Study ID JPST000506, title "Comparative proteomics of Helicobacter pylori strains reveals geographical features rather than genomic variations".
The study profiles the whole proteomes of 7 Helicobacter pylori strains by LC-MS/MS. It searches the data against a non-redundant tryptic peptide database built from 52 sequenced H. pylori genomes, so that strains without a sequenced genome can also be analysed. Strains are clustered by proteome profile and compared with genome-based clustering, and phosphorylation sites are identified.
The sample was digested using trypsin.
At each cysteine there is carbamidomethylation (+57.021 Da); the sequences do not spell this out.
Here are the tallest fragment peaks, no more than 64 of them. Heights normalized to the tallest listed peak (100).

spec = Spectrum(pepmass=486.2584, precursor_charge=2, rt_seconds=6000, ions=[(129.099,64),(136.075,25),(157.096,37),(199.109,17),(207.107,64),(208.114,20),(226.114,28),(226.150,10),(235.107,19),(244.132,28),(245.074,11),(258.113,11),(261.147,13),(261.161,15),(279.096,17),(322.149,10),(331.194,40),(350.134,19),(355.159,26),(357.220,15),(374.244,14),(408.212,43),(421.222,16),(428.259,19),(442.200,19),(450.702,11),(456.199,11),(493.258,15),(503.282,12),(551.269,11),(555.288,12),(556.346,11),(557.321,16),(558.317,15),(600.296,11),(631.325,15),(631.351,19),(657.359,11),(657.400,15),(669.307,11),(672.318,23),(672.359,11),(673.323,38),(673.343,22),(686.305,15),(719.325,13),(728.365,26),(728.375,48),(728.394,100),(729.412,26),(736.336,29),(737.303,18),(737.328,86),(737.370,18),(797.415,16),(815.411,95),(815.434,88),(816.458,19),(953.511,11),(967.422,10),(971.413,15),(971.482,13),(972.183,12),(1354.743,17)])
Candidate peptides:
1) GVSPQEINK - almost certain, 99%
Mods: none
Chemical formula: C41H70N12O15
Precursor mass error: -6.3 ppm
Cleavages seen: 6 of 8
Protein: Outer membrane beta-barrel protein (HGK51_02000, A0ABD7CB85)
Location: 47-55
Organism: Helicobacter pylori
Precursor neutral mass: 970.502 Da
Order not shown by the fragments: G1-V2, N8-K9
Annotation: 261.161 [y2]; 374.244 [y3]; 503.282 [y4]; 631.351 [y5]; 728.394 [y6]; 815.434 [y7]; 408.212 [y7++]; 157.096 [b2]; 244.132 [b3]; 357.220 [y3-NH3]; 797.415 [y7-H2O]